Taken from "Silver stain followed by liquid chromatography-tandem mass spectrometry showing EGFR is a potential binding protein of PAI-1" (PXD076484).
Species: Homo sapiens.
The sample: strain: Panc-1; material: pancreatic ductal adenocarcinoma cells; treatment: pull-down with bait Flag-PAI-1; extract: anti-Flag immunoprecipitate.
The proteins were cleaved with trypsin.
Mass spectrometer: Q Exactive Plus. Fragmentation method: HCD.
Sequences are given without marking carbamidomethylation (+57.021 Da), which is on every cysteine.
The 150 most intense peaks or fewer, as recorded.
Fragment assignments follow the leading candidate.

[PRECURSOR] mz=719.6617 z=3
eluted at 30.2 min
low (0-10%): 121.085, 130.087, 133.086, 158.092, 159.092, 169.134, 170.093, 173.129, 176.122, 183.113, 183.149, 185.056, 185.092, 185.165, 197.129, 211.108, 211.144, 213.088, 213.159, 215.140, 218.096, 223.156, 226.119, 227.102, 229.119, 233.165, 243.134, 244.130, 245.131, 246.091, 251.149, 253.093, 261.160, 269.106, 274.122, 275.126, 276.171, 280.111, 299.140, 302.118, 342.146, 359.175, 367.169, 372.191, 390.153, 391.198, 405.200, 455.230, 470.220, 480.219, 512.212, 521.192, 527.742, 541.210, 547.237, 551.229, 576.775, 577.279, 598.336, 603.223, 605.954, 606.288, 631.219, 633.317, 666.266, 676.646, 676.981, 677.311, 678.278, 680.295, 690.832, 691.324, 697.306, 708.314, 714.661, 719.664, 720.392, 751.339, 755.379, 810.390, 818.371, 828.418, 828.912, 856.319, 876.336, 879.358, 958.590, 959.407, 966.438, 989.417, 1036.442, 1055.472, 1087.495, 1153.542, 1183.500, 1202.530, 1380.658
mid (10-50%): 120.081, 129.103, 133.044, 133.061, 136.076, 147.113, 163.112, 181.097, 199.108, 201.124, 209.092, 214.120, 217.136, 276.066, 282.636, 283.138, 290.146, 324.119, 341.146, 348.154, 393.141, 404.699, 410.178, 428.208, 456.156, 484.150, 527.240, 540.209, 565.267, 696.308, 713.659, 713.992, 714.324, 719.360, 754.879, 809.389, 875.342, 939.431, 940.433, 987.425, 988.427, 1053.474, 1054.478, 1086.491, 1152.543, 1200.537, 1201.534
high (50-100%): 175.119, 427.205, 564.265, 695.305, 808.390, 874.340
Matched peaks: 175.12 (y1), 290.15 (y2), 427.21 (y3), 564.27 (y4), 282.64 (y4++), 695.31 (y5), 348.15 (y5++), 808.39 (y6), 404.70 (y6++), 939.43 (y7), 470.22 (y7++), 1053.47 (y8), 527.24 (y8++), 1152.54 (y9), 576.78 (y9++), 633.32 (y10++), 1380.66 (y11), 690.83 (y11++), 754.88 (y12++), 828.42 (y13++), 605.95 (y14+++), 676.65 (y16+++), 227.10 (b2), 158.09 (y1-NH3), 410.18 (y3-NH3), 547.24 (y4-NH3), 274.12 (y4-NH3++), 678.28 (y5-NH3), 1036.44 (y8-NH3), 209.09 (b2-H2O), 324.12 (b3-H2O), 484.15 (b4-H2O), 631.22 (b5-H2O), 874.34 (b7-H2O), 987.43 (b8-H2O), 1086.49 (b9-H2O), 1200.54 (b10-H2O), 199.11 (a2), 713.66 (precursor-H2O+++), 719.66 (precursor+++), 185.09 (int PD-CO), 185.17 (int IV-CO), 201.12 (int DI-CO), 213.09 (int PD), 213.16 (int IV), 214.12 (int VN), 217.14 (int ML-CO), 218.10 (int NM-CO), 229.12 (int DI), 244.13 (int KD), 245.13 (int ML), 246.09 (int NM), 253.09 (int HD), 269.11 (int MH), 275.13 (int HH), 276.07 (int DC), 276.17 (int FK), 359.18 (int NML), 390.15 (int HHD), 391.20 (int FKD), 521.19 (int MHHD), 551.23 (int DCFK), 120.08 (imm F), 133.04 (imm C(cam)), 121.09 (imm F isotope), 176.12 (y1 isotope), 283.14 (y4++ isotope), 405.20 (y6++ isotope), 428.21 (y3 isotope), 527.74 (y8++ isotope), 565.27 (y4 isotope), 577.28 (y9++ isotope), 606.29 (y14+++ isotope), 676.98 (y16+++ isotope), 677.31 (y16+++ 2nd isotope), 696.31 (y5 isotope), 697.31 (y5 2nd isotope), 713.99 (precursor-H2O+++ isotope), 714.32 (precursor-H2O+++ 2nd isotope), 714.66 (precursor-H2O+++ 3rd isotope), 755.38 (y12++ isotope), 809.39 (y6 isotope), 810.39 (y6 2nd isotope), 828.91 (y13++ isotope), 875.34 (b7-H2O isotope), 940.43 (y7 isotope), 988.43 (b8-H2O isotope), 1054.48 (y8 isotope), 1087.50 (b9-H2O isotope), 1153.54 (y9 isotope), 1201.53 (b10-H2O isotope), 1202.53 (b10-H2O 2nd isotope)
Interpretation: EPDCFKDIVNMLMHHDR - 99%
Modified residues: only the fixed ones; Monoisotopic mass: 2155.9602 Da; Mass error: +1.4 ppm; Bond coverage: 16 of 16; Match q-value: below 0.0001; From protein: Glycogen phosphorylase, brain form (PYGB, P11216); Species: Homo sapiens; Neutral mass: 2155.963 Da